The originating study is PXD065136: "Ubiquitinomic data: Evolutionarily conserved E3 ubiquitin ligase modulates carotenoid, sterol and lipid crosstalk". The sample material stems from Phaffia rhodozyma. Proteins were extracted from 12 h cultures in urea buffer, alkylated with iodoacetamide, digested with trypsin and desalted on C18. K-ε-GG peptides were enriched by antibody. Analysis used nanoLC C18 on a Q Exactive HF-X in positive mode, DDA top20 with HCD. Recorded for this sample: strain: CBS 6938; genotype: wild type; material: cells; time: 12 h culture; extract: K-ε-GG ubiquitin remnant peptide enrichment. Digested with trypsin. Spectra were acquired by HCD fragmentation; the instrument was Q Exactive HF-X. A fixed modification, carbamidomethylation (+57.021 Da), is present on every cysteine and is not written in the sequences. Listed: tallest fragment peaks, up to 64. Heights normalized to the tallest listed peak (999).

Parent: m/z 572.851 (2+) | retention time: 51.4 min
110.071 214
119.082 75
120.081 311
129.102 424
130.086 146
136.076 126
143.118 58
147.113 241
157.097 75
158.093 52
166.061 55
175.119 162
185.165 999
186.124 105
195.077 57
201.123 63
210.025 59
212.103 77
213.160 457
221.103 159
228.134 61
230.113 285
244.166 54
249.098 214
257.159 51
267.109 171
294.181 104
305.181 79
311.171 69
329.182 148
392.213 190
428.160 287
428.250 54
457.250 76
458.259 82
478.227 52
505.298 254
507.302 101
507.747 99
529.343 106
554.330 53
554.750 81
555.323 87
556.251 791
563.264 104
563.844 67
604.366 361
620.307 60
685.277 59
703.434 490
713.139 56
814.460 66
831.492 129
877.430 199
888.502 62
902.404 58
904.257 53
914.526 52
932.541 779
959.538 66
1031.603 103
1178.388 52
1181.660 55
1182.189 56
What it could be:
1) IVTQVVLSGTK - almost certain
Chemical formula: C51H93N13O16
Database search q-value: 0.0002
Protein match: Mitochondrial import inner membrane translocase subunit TIM16 (A0A0F7SMK7)
Protein positions: 7-17
Taxon: Phaffia rhodozyma
Measured neutral mass: 1143.687 Da
Residues whose order the peaks leave open: G9-T10
Fragment annotation: 129.102 -> y1-H2O, 130.086 -> y1-NH3, 147.113 -> y1, 185.165 -> a2, 201.123 -> int(VT), 212.103 -> int(TQ-H2O), 213.160 -> b2, 228.134 -> int(QV), 230.113 -> int(TQ), 305.181 -> y3, 311.171 -> int(VTQ-H2O), 329.182 -> int(VTQ), 392.213 -> y4, 428.250 -> int(VTQV), 458.259 -> y9-NH3^2, 505.298 -> y5, 507.302 -> y10-H2O^2, 563.844 -> precursor-H2O^2, 604.366 -> y6, 703.434 -> y7, 814.460 -> y8-NH3, 831.492 -> y8, 914.526 -> y9-H2O, 932.541 -> y9, 1031.603 -> y10